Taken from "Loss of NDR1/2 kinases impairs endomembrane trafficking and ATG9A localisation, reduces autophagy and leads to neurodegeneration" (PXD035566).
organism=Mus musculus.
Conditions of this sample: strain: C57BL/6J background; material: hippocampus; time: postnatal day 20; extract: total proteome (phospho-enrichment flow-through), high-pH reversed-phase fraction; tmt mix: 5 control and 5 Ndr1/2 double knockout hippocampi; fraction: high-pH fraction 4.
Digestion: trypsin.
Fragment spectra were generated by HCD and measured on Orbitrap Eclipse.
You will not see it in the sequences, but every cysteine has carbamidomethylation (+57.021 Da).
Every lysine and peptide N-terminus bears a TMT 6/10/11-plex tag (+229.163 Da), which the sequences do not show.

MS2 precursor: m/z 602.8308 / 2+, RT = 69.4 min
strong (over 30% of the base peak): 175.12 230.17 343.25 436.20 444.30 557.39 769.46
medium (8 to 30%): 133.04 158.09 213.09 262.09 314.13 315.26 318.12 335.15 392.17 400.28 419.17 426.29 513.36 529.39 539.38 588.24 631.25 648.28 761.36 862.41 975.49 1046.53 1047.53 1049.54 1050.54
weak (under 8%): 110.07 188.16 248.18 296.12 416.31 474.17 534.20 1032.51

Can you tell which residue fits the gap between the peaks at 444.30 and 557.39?
The gap is 113.09, which matches leucine or isoleucine (L/I), residue mass 113.08.

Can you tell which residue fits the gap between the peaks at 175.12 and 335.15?
Difference 160.03, in line with cysteine (C) with carbamidomethylation (residue mass 160.03).

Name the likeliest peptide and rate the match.
LTLPDTCR (99%)

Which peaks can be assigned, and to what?
immonium C(cam) 133.04
y1-NH3 158.09
y1 175.12
PD internal 213.09
cleaved tag 230.17
TC internal 262.09
PDT-H2O internal 296.12
PDT internal 314.13
a1 315.26
y2-NH3 318.12
y2 335.15
b1 343.25
a2 416.31
y3-NH3 419.17
b2-H2O 426.29
y3 436.20
b2 444.30
PDTC internal 474.17
a3 529.39
y4-NH3 534.20
b3-H2O 539.38
b3 557.39
y5-NH3 631.25
y5 648.28
y6 761.36
b5 769.46
y7 862.41

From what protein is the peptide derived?
AP-3 complex subunit beta-2 (Ap3b2, Q9JME5), residues 999 to 1006.

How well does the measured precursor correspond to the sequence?
The deviation from the calculated m/z of 602.8315 is -1.2 ppm.